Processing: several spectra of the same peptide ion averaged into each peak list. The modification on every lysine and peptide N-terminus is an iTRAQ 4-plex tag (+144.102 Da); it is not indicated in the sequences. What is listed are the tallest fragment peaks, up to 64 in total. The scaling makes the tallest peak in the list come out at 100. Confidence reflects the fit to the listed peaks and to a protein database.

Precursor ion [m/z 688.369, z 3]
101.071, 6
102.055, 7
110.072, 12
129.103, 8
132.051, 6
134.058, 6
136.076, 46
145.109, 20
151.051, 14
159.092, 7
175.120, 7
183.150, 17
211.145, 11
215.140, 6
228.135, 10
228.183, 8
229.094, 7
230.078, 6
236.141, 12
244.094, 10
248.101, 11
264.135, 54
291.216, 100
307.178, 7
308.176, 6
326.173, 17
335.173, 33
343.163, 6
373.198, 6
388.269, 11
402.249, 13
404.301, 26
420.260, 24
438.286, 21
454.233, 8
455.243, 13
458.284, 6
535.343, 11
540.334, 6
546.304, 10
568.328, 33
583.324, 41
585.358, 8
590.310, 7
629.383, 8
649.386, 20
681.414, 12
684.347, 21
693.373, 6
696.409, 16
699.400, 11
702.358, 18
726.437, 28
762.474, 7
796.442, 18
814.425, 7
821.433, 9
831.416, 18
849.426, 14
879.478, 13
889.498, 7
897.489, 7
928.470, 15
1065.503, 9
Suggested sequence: YFLIDTINNEIYEK (very strong, 99%)
Monoisotopic mass: 2062.0866 Da | Share of listed intensity explained: 39% | Cleavages seen: 10 of 13 | Residues whose order the peaks leave open: I7-E10
Peak assignments: 102.055 immonium E, 136.076 immonium Y, 145.109 whole tag, 291.216 y1, 308.176 b1, 402.249 y2-H2O, 420.260 y2, 455.243 b2, 540.334 a3, 568.328 b3, 583.324 y3, 681.414 b4, 696.409 y4, 796.442 b5, 879.478 b6-H2O, 897.489 b6

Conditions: Material from Plasmodium falciparum was analysed. Dissociation method: HCD.